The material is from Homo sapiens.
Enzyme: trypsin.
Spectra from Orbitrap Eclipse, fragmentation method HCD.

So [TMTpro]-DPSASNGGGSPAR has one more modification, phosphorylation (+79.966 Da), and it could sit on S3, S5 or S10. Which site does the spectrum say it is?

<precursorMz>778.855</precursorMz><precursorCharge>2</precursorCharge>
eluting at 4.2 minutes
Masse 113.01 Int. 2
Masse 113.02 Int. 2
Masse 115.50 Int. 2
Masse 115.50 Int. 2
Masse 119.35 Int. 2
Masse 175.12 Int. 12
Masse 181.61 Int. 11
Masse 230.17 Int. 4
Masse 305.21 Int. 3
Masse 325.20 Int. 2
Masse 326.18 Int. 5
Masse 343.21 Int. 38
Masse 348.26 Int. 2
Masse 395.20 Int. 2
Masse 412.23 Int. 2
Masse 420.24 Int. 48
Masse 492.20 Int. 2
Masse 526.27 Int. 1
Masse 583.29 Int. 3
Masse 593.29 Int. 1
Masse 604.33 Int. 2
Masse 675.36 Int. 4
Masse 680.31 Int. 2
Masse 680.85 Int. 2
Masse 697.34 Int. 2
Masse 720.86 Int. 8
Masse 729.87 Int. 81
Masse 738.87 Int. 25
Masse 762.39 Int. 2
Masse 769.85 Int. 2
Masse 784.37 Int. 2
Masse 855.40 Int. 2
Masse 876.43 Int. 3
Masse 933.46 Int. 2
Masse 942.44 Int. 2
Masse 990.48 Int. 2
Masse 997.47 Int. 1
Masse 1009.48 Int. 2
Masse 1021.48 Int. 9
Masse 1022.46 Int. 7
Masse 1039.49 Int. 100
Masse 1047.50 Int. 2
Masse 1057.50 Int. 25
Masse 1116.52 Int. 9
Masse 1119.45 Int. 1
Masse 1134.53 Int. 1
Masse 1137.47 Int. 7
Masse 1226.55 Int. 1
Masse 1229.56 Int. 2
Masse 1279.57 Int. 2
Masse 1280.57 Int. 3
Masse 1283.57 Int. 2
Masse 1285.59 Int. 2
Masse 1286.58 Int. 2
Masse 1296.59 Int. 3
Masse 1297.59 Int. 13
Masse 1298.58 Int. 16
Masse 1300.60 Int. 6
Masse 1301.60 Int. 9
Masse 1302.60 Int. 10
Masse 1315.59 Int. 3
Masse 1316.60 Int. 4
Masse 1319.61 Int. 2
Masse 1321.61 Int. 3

The peptide is [TMTpro]-DPSASNGGGS[Phospho]PAR, with the modification on S10. Fits S10, not S5: b6 at 876.43, b7 at 933.46 and b8 at 990.48. The assignment to S10 agrees with b3 at 604.33, b4 at 675.36 and b6 at 876.43, while the assignment to S3 does not.

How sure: almost certain, 99%
Matched peaks:
- y1, 175.12
- whole tag, 305.21
- y3-H2O, 325.20
- y3-NH3, 326.18
- y3, 343.21
- y4-H3PO4, 412.23
- b1, 420.24
- y4-H2O, 492.20
- y6-H3PO4, 526.27
- y7-H3PO4, 583.29
- b3, 604.33
- b4, 675.36
- y8-H3PO4, 697.34
- parent-H3PO4++, 729.87
- b5, 762.39
- parent-H2O++, 769.85
- y9-H3PO4, 784.37
- y10-H3PO4, 855.40
- b6, 876.43
- b7, 933.46
- y11-H3PO4, 942.44
- b8, 990.48
- y12-H3PO4, 1039.49
- b9, 1047.50
- b10-H3PO4, 1116.52
- y12-H2O, 1119.45
- y12, 1137.47